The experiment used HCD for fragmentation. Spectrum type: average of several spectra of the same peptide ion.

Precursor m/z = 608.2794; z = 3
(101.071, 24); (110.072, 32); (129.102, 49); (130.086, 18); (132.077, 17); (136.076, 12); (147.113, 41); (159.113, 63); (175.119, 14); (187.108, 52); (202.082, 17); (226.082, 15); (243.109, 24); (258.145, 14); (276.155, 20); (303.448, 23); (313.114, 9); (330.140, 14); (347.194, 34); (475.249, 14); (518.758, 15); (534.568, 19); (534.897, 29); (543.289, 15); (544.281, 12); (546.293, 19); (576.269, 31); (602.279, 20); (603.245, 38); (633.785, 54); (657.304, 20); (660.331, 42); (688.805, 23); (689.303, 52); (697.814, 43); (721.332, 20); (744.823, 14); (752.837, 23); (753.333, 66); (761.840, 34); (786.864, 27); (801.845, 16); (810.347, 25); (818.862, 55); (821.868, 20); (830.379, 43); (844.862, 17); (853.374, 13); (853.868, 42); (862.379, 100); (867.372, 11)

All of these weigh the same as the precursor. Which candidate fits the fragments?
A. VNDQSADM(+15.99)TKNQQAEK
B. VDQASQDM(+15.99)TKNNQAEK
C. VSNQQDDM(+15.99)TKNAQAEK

Final answer: C, VSNQQDDM(+15.99)TKNAQAEK.

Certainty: high, 99%
Ion assignments: {"147.113": "y(1) +K", "276.155": "y(2) +E", "347.194": "y(3) +A", "475.249": "y(4) +Q", "546.293": "y(5) +A", "660.331": "y(6) +N", "518.758": "y(9)²⁺ +M(+15.99)TK", "576.269": "y(10)²⁺ +D", "633.785": "y(11)²⁺ +D", "697.814": "y(12)²⁺ +Q", "761.840": "y(13)²⁺ +Q", "818.862": "y(14)²⁺ +N", "862.379": "y(15)²⁺ +S", "187.108": "b(2) +VS", "129.102": "y(1)-H2O", "130.086": "y(1)-NH3", "258.145": "y(2)-H2O", "544.281": "y(10)-CH4SO²⁺", "688.805": "y(12)-H2O²⁺", "689.303": "y(12)-NH3²⁺", "752.837": "y(13)-H2O²⁺", "753.333": "y(13)-NH3²⁺", "786.864": "y(14)-CH4SO²⁺", "810.347": "y(14)-NH3²⁺", "830.379": "y(15)-CH4SO²⁺", "853.374": "y(15)-H2O²⁺", "853.868": "y(15)-NH3²⁺", "159.113": "a(2)", "602.279": "prec-H2O³⁺", "202.082": "internal SN", "243.109": "internal NQ", "330.140": "internal SNQ", "101.071": "imm(Q)"}